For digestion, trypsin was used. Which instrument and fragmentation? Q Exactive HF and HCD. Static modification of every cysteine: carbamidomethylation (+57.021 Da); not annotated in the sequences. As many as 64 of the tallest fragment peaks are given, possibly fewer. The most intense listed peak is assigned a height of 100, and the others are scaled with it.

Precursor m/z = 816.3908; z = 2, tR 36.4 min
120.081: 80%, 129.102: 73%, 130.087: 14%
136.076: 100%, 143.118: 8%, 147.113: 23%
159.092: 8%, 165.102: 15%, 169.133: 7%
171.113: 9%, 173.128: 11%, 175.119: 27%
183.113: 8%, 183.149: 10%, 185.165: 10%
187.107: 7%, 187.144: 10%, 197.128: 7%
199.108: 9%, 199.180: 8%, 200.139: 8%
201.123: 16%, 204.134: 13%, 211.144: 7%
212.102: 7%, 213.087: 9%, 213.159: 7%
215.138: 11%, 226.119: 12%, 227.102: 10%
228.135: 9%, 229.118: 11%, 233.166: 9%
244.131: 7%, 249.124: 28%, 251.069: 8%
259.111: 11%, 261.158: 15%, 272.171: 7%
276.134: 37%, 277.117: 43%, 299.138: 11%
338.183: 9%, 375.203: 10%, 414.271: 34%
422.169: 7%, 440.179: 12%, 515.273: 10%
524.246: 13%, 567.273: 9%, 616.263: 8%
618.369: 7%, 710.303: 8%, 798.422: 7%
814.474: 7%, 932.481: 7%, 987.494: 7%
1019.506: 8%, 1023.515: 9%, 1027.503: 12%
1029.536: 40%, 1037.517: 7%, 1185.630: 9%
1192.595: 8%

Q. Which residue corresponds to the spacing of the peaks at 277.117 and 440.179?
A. The spacing of 163.062 matches tyrosine (Y), whose residue mass is 163.063.

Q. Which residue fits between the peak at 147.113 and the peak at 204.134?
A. The spacing comes out at 57.021. That corresponds to glycine (G), residue mass 57.021.

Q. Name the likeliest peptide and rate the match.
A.
#1 EFYYPENAGFPIGK (prob. 99%)

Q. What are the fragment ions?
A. 120.081: immonium F, 129.102: y1-H2O, 130.087: y1-NH3, 136.076: immonium Y, 143.118: int(IG-CO), 147.113: y1, 171.113: int(IG), 183.149: int(PI-CO), 187.107: y2-NH3, 199.108: int(PE-CO), 204.134: y2, 211.144: int(PI), 227.102: int(PE), 249.124: a2, 259.111: b2-H2O, 276.134: int(AGF), 277.117: b2, 414.271: y4, 422.169: b3-H2O, 440.179: b3, 515.273: y10^2, 618.369: y6, 932.481: y9, 1029.536: y10, 1192.595: y11

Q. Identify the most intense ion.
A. At m/z 136.076: immonium Y, corresponding to the immonium ion of tyrosine.

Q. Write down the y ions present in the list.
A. y1, y2, y4, y6, y9, y10 and y11.